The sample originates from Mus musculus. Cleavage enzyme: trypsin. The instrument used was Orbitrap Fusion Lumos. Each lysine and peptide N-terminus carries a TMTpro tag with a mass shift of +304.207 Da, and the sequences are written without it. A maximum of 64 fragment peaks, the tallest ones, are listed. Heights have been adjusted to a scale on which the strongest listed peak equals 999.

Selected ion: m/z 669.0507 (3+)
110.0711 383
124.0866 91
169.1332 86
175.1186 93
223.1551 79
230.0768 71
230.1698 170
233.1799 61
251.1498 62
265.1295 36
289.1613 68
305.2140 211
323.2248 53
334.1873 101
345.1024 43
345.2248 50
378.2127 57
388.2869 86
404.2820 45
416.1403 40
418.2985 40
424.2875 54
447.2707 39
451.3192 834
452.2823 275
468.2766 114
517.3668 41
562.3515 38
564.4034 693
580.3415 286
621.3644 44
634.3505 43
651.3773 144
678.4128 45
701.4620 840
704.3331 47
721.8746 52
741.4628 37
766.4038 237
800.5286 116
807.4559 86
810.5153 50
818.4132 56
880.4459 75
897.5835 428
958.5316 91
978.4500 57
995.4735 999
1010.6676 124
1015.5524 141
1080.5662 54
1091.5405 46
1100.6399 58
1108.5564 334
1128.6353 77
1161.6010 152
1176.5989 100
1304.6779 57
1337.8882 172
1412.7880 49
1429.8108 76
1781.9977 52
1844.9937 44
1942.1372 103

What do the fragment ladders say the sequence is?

A neutral mass of 2004.130 Da follows from the precursor at m/z 669.0507 with charge 3+.

The y ions, taken from the C-terminus, build up from water plus a proton (19.018):
y1 451.3192: +432.3014 = K(+304.21)
y2 564.4034: +113.0842 = L/I
y3 701.4620: +137.0586 = H
y4 800.5286: +99.0666 = V
y5 897.5835: +97.0549 = P
y6 1010.6676: +113.0841 = L/I
Spacing between the final y ion and MH+: 994.47 = a gap, not read here

b-ion series, N-terminus onward, starting at 1.007 (a proton):
b1 452.2823: +451.2750 = F with the terminal +304.21
b2 580.3415: +128.0592 = Q
b3 651.3773: +71.0358 = A
b4 766.4038: +115.0265 = D
b5 880.4459: +114.0421 = N
b6 995.4735: +115.0276 = D
b7 1108.5564: +113.0829 = L/I
b9 1304.6779: +196.1215 = possibly P + V (order not shown)
Last b ion to whole peptide (MH+, less water): 682.45 = a gap, not read here

For the matched peptide, FQADNDLPVHLK, the calculated mass is 2004.129 Da. Caveat: nothing in these steps tells L from I.

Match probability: 0.99
Peak annotations: 995.4735 b6, 701.4620 y3, 451.3192 y1, 564.4034 y2, 897.5835 y5, 110.0711 immonium H, 1108.5564 b7, 580.3415 b2, 452.2823 b1, 766.4038 b4, 305.2140 cleaved tag, 651.3773 b3, 1010.6676 y6, 800.5286 y4, 334.1873 internal PVH, 223.1551 internal HL-CO, 880.4459 b5, 230.0768 internal DN, 251.1498 internal HL, 978.4500 b6-NH3, 1304.6779 b9, 424.2875 a1, 1080.5662 a7, 1091.5405 b7-NH3, 634.3505 b3-NH3, 345.1024 internal DND, 416.1403 internal ADND, 447.2707 internal LPVH